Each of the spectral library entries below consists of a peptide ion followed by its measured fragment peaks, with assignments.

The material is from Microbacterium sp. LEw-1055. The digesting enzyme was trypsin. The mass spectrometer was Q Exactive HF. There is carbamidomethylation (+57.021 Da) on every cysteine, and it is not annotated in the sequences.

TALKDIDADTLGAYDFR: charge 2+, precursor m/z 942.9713
322.186; 100.0 [y2] | 173.092; 54.6 [b2] | 529.296; 27.5 [b5] | 242.186; 26.0 [int(LK)] | 1471.662; 25.7 [y13] | 1243.552; 25.5 [y11] | 175.118; 15.4 [y1] | 1356.624; 13.7 [y12] | 145.097; 11.8 [a2] | 1128.530; 9.4 [y10]
185.165; 9.2 | 728.330; 8.7 [y6] | 205.899; 8.4 | 357.217; 7.9 | 158.091; 7.7 [y1-NH3] | 242.266; 7.5
Reliability: almost certain